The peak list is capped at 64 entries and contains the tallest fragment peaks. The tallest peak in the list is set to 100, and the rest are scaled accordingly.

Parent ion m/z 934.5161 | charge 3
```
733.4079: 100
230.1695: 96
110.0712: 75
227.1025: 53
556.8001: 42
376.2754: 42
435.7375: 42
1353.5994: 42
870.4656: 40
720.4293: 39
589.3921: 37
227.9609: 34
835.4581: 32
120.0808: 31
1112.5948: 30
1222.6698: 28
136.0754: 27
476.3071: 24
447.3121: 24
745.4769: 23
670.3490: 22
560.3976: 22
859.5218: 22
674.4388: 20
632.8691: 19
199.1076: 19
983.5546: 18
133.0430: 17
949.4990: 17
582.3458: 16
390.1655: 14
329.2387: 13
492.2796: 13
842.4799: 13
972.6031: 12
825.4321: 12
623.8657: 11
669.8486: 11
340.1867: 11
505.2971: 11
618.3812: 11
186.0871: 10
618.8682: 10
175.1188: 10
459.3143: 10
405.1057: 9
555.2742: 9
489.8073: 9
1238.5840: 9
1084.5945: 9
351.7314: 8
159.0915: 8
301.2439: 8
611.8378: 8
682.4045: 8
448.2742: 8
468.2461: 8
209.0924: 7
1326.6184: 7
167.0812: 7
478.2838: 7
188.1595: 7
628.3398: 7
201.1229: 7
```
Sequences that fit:
1) (tmt)-FAGIDHIEPEIQSYINANLAK(tmt): confident
Mods: a TMT 6/10/11-plex tag on the N-terminus and a TMT 6/10/11-plex tag on K21
Mass error: +3.5 ppm
Explained intensity: 61%
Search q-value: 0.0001
Protein's organism: Drosophila melanogaster
Observed mass: 2800.526 Da
Order not fixed by the main ion series: F1-A2, P9-E10, I11-Y14
Annotation: [(376.2754, "y1"), (447.3121, "y2"), (560.3976, "y3"), (674.4388, "y4"), (745.4769, "y5"), (859.5218, "y6"), (972.6031, "y7"), (448.2742, "b2"), (505.2971, "b3"), (618.3812, "b4"), (733.4079, "b5"), (870.4656, "b6"), (435.7375, "b6²⁺"), (983.5546, "b7"), (492.2796, "b7²⁺"), (1112.5948, "b8"), (556.8001, "b8²⁺"), (669.8486, "b10²⁺"), (1084.5945, "a8"), (186.0871, "int. NA"), (199.1076, "int. EP-CO"), (209.0924, "int. EP-H2O"), (227.1025, "int. EP"), (340.1867, "int. IEP"), (468.2461, "int. PEIQ"), (555.2742, "int. PEIQS"), (110.0712, "immonium H"), (120.0808, "immonium F"), (136.0754, "immonium Y"), (230.1695, "intact tag")]

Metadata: Derived from Drosophila melanogaster. Sample conditions: material: embryos; time: 18-24 h after egg laying; extract: anti-HA immunoprecipitation; mixed conditions: BRWD3-HA IP and Oregon-R control IP, 3 replicates each. Digested with trypsin. MS/MS on Orbitrap Fusion, fragmentation by HCD.